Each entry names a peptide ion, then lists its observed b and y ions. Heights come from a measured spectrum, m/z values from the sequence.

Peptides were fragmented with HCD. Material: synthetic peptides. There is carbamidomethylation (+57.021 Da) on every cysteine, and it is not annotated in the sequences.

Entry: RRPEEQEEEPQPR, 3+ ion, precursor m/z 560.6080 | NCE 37
157.11; 8 <b2^2>
175.12; 12 <y1>
249.15; 7 <y4^2>
270.16; 14 <b4^2>
272.17; 21 <y2>
313.21; 5 <b2>
334.68; 13 <b5^2>
398.71; 9 <b6^2>
400.23; 3 <y3>
463.23; 17 <b7^2>
497.28; 100 <y4>
527.75; 25 <b8^2>
539.30; 3 <b4>
592.27; 68 <b9^2>
626.33; 17 <y5>
640.80; 8 <b10^2>
704.83; 24 <b11^2>
753.35; 4 <b12^2>
755.37; 21 <y6>
762.36; 9 <y12^2>
884.41; 14 <y7>
1012.47; 9 <y8>
1141.51; 6 <y9>
1367.61; 6 <y11>

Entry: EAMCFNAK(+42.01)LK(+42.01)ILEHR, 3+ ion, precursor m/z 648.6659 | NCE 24
175.12; 2 <y1>
201.09; 12 <b2>
312.18; 4 <y2>
419.25; 2 <y6^2>
441.22; 5 <y3>
475.79; 2 <y7^2>
554.30; 6 <y4>
560.85; 3 <y8^2>
596.36; 11 <y9^2>
653.39; 49 <y10^2>
667.39; 6 <y5>
726.92; 100 <y11^2>
806.94; 92 <y12^2>
837.49; 5 <y6>
872.46; 38 <y13^2>
907.97; 2 <y14^2>
950.58; 5 <y7>

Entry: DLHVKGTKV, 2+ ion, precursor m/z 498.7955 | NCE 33
118.09; 13 <y1>
246.18; 27 <y2>
366.18; 89 <b3>
384.74; 100 <y7^2>
404.25; 10 <y4>
440.26; 69 <b8^2>
441.28; 31 <y8^2>
465.25; 26 <b4>
532.35; 49 <y5>
593.34; 9 <b5>
631.41; 59 <y6>
650.36; 13 <b6>
751.41; 14 <b7>
768.47; 34 <y7>

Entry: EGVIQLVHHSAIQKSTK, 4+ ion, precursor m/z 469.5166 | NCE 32
147.11; 26 <y1>
187.07; 21 <b2>
248.16; 21 <y2>
286.14; 8 <b3>
333.86; 3 <y9^3>
335.19; 44 <y3>
352.72; 8 <y6^2>
379.54; 31 <y10^3>
412.57; 21 <y11^3>
431.75; 15 <y8^2>
450.26; 41 <y12^3>
463.29; 31 <y4>
492.95; 15 <y13^3>
500.28; 79 <y9^2>
530.64; 31 <y14^3>
550.80; 5 <b10^2>
568.81; 100 <y10^2>
591.35; 46 <y5>
618.35; 54 <y11^2>
674.89; 100 <y12^2>
704.43; 26 <y6>
738.92; 36 <y13^2>
775.47; 28 <y7>
795.46; 8 <y14^2>
862.50; 56 <y8>
999.56; 36 <y9>
1136.62; 3 <y10>

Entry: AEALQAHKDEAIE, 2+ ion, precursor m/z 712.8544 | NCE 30
148.06; 13 <y1>
201.09; 59 <b2>
261.14; 32 <y2>
272.12; 90 <b3>
385.21; 19 <b4>
482.75; 22 <b9^2>
547.27; 31 <b10^2>
582.79; 100 <b11^2>
612.81; 19 <y11^2>
639.33; 37 <b12^2>
704.35; 18 <y6>
721.36; 15 <b7>
841.41; 15 <y7>
912.44; 15 <y8>
964.48; 23 <b9>
1040.50; 13 <y9>
1093.53; 12 <b10>
1164.56; 35 <b11>
1224.62; 10 <y11>

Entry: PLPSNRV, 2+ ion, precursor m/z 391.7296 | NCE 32
211.14; 9 <b2>
286.66; 13 <y5^2>
388.23; 2 <y3>
475.26; 16 <y4>
572.32; 100 <y5>
685.40; 6 <y6>

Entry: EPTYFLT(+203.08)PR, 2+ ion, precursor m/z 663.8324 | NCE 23
227.10; 8 <b2>
272.17; 52 <y2>
328.15; 8 <b3>
491.21; 11 <b4>
500.26; 2 <y6^2>
550.78; 4 <y7^2>
576.30; 56 <y3>
599.31; 17 <y8^2>
638.28; 9 <b5>
689.38; 84 <y4>
751.37; 9 <b6>
836.45; 100 <y5>
999.51; 30 <y6>
1100.56; 30 <y7>

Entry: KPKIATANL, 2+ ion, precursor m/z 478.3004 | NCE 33
132.10; 50 <y1>
226.15; 39 <b2>
246.14; 46 <y2>
317.18; 4 <y3>
320.21; 4 <b6^2>
354.25; 12 <b3>
355.73; 9 <b7^2>
412.75; 18 <b8^2>
467.33; 19 <b4>
489.27; 3 <y5>
538.37; 32 <b5>
602.35; 2 <y6>
639.42; 31 <b6>
710.46; 100 <b7>
730.45; 9 <y7>
824.50; 75 <b8>
827.50; 31 <y8>